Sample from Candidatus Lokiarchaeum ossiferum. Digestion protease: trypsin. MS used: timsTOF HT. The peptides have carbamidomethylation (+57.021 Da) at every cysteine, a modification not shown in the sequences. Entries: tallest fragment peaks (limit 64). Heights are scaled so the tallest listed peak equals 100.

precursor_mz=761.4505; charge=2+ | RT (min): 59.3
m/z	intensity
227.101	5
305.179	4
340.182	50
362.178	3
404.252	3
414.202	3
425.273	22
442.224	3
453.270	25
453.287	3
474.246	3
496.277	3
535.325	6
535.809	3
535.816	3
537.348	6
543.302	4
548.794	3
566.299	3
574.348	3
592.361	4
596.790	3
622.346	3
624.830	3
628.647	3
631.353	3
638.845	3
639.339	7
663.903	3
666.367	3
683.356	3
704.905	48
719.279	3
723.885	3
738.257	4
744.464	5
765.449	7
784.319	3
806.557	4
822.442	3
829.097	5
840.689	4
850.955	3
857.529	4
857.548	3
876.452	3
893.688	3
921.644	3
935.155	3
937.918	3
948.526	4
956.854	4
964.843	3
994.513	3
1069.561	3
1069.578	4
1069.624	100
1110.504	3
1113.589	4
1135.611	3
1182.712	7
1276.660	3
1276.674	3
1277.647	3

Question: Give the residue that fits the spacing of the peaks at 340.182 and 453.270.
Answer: The match is leucine or isoleucine (L/I): gap 113.088, residue mass 113.084.

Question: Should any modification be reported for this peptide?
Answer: No, none.

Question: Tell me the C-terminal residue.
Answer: Lysine (K)

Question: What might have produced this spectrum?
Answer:
  LPEIPDLAVVAVSAK [firm, 99%]

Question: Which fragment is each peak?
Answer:
305.179 y(3)
404.252 y(4)
574.348 y(6)
744.464 y(8)
857.548 y(9)
1069.624 y(11)
535.325 y(11)^2+
1182.712 y(12)
704.905 y(14)^2+
340.182 b(3)
453.270 b(4)
948.526 b(9)
425.273 a(4)
227.101 int. PE
496.277 int. PDLAV

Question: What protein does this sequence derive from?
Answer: Acetate--CoA ligase [ADP-forming] II subunit alpha (NEF87_004163, A0ABY6HWH2), residues 71 to 85.